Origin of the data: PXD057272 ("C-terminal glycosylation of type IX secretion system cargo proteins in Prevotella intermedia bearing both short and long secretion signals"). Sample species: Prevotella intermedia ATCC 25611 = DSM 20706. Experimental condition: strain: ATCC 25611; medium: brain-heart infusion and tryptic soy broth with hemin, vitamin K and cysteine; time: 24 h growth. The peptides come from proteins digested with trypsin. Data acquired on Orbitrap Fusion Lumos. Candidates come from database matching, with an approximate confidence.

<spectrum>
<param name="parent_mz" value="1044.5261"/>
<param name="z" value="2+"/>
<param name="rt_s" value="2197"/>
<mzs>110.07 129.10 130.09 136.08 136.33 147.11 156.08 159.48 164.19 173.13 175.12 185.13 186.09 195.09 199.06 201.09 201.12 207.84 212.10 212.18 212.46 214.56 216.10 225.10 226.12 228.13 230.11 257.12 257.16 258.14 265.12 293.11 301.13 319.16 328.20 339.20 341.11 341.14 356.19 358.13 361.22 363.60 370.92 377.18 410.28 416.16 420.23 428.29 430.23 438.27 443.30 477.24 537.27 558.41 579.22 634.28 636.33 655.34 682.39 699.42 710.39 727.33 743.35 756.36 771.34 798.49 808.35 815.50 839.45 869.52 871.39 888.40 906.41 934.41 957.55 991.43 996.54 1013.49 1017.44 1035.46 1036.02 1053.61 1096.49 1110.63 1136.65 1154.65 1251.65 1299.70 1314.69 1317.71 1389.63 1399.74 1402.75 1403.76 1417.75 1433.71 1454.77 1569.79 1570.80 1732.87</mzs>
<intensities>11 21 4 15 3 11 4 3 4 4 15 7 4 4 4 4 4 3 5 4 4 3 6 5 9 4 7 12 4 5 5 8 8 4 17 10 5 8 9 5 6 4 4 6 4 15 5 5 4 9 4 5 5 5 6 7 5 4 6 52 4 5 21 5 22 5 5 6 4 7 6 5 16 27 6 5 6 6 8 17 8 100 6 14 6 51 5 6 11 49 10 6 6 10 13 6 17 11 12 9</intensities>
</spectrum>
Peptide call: AGAGVYDHYTPSAVPQIVSR
Estimated probability: 99%
PTMs: none | Chemical formula: C93H142N26O29 | Theoretical neutral mass: 2087.0436 Da | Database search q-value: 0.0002 | Order not fixed by the main ion series: A1-G4, P11-S12, P15-I17, V18-S19
Identified fragments:
175.12,y1
361.22,y3
699.42,y6
798.49,y7
869.52,y8
1053.61,y10
1154.65,y11
1317.71,y12
1454.77,y13
1569.79,y14
1732.87,y15
257.12,b4
356.19,b5
634.28,b7
771.34,b8
934.41,b9
1035.46,b10
1389.63,b14
682.39,y6-NH3
1136.65,y11-H2O
1299.70,y12-H2O
1017.44,b10-H2O
328.20,a5
743.35,a8
906.41,a9
1036.02,prec-NH3++
186.09,int(GAG)
226.12,int(PQ)
228.13,int(AGV)
258.14,int(SAV)
265.12,int(YT)
301.13,int(HY)
339.20,int(PQI)
416.16,int(YDH)
438.27,int(VPQI)
579.22,int(YDHY)
110.07,immonium H
136.08,immonium Y
1570.80,y14 iso1